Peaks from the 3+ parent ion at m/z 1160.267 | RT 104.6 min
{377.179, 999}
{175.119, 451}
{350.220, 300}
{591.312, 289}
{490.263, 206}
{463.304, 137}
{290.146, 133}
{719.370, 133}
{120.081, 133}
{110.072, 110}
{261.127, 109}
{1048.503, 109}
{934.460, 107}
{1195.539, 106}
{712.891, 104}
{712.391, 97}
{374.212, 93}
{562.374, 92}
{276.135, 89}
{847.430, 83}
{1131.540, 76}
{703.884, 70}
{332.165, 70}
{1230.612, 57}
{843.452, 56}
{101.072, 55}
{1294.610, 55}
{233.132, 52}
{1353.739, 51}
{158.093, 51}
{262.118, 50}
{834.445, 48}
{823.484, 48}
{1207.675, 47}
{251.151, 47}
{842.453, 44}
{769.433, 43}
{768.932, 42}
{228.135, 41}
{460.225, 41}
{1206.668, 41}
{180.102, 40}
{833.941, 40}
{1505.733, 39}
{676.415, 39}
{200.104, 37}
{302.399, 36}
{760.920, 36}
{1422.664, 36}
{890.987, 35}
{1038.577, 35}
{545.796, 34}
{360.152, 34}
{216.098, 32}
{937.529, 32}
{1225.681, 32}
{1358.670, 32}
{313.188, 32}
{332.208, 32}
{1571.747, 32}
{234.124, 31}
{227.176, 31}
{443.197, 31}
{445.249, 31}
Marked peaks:
- y1 +R, 175.119
- y2 +D, 290.146
- y3 +S, 377.179
- y4 +I, 490.263
- y5 +T, 591.312
- y6 +Q, 719.370
- y7 +Q, 847.430
- y8 +S, 934.460
- y9 +N, 1048.503
- y10 +M[+15.9949], 1195.539
- y11 +V, 1294.610
- y12 +Q, 1422.664
- b3 +VLH, 350.220
- b4 +I, 463.304
- b5 +V, 562.374
- b6 +N, 676.415
- b7 +F, 823.484
- b8 +N, 937.529
- b9 +T, 1038.577
- b13²⁺, 712.391
- b14²⁺ +L, 768.932
- b15²⁺ +M[+15.9949], 842.453
- y1-NH3, 158.093
- y3-NH3, 360.152
- y10-CH4SO, 1131.540
- y11-CH4SO, 1230.612
- y12-CH4SO, 1358.670
- y13-CH4SO, 1505.733
- b3-H2O, 332.208
- b11-H2O, 1206.668
- b15-NH3²⁺, 833.941
- internal QA, 200.104
- internal NT, 216.098
- internal LL, 227.176
- internal VQ, 228.135
- internal LM[+15.9949]-CO, 233.132
- internal NF-CO, 234.124
- internal LH, 251.151
- internal LM[+15.9949], 261.127
- internal NF, 262.118
- internal FQ, 276.135
- internal QAL, 313.188
- internal ALM[+15.9949], 332.165
- internal LM[+15.9949]L, 374.212
- internal ALM[+15.9949]L, 445.249
- internal QALM[+15.9949], 460.225
- Q immonium, 101.072
- H immonium, 110.072
- F immonium, 120.081
- b13²⁺+i, 712.891
- b14²⁺+i, 769.433
- b15-NH3²⁺+i, 834.445
- b11-H2O+i, 1207.675
Rank 1: VLHIVNFNTSVQALM[+15.9949]LLFQVM[+15.9949]NSQQTISDR, 0.99
Explained intensity: 92%
Bonds covered: 22 of 29
From protein: CCAAT/enhancer-binding protein zeta (CEBPZ, Q03701)
Residues: 514-543
Precursor neutral mass: 3477.779 Da

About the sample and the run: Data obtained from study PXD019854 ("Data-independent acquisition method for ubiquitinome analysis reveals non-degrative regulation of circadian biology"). Taxonomy: Homo sapiens. The sample: strain: U2OS; material: cells; treatment: MG132 (proteasome inhibitor); dose: 10 µM; time: 4 h; medium: DMEM with 10% fetal bovine serum; extract: diGly (K-ε-GG) antibody enrichment; fraction: pool P1. The protease used was trypsin. Mass spectrometer Q Exactive, fragmentation HCD.